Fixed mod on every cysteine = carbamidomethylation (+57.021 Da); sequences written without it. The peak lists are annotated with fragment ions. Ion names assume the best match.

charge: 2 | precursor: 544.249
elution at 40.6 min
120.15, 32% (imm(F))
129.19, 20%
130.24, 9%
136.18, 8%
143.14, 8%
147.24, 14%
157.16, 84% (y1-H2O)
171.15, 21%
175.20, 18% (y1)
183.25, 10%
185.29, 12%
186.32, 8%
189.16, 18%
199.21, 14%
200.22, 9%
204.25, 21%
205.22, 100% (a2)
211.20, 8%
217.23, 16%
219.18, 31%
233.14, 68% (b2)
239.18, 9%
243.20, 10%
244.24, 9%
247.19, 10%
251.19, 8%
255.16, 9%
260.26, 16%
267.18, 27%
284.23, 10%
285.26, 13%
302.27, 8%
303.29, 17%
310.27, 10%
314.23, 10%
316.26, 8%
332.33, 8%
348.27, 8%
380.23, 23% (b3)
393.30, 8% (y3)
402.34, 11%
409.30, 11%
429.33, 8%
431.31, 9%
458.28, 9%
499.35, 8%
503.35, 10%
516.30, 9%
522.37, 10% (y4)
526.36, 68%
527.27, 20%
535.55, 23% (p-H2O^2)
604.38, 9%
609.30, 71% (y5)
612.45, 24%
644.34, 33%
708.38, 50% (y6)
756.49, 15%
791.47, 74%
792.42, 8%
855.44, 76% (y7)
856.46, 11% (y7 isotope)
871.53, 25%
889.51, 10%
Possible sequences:
* TMFVSEM(ox)AR | 0.99
Chemical formula: C45H74N12O15S2
Source protein: N-acetyltransferase domain-containing protein (SPN3US_0191, G5DET4)
Observed mass: 1086.483 Da

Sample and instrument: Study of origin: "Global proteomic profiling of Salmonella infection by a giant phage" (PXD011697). Organism of origin: Salmonella phage SPN3US. Sample details: material: cells; medium: M9CA medium with glucose. The proteins had been digested by trypsin. Acquired on Orbitrap Fusion Lumos. Fragment m/z values are accurate only to about 0.5.